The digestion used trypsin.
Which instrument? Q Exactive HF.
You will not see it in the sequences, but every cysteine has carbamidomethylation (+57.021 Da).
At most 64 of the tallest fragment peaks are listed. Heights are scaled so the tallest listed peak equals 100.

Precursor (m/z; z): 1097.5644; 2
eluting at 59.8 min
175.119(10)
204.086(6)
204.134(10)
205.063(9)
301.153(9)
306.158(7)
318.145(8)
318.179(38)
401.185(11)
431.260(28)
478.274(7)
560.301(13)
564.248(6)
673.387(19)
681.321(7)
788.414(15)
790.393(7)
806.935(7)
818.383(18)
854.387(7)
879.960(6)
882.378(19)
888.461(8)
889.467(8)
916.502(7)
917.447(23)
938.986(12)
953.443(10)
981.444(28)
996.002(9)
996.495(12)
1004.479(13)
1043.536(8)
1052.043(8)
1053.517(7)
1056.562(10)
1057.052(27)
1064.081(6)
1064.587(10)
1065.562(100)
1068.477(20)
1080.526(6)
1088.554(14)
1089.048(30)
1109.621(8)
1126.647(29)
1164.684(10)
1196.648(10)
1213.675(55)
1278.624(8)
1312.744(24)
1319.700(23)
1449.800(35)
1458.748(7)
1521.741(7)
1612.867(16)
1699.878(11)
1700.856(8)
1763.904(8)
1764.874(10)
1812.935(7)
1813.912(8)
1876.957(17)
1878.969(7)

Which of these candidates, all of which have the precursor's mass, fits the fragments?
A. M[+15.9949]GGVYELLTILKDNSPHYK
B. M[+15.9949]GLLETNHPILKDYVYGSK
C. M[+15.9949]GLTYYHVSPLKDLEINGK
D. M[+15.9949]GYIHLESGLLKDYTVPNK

Final answer: C, M[+15.9949]GLTYYHVSPLKDLEINGK. Matched b and y fragment ions: 1 for A, 5 for B, 24 for C and 1 for D.

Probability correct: 99%
Explained peaks: 1065.56 prec-CH4SO++; 1213.68 y11; 318.18 y3; 1449.80 y13; 1089.05 prec-NH3++; 1126.65 y10; 981.44 b8; 431.26 y4; 1312.74 y12; 917.45 b8-CH4SO; 1068.48 b9; 882.38 b7; 673.39 y6; 818.38 b7-CH4SO; 1876.96 b16; 1612.87 y14; 788.41 y7; 1088.55 prec-H2O++; 560.30 y5; 1004.48 b9-CH4SO; 938.99 b16++; 996.50 b17++ isotope; 401.19 b4-H2O; 1196.65 y11-NH3; 204.13 y2; 301.15 y3-NH3; 205.06 b2; 996.00 b17++; 1109.62 y10-NH3; 888.46 y15++; 318.15 b3; 1278.62 b11; 1521.74 b13; 681.32 b6-CH4SO; 806.94 y14++; 854.39 a7; 916.50 y8; 879.96 y15-NH3++; 564.25 b5-H2O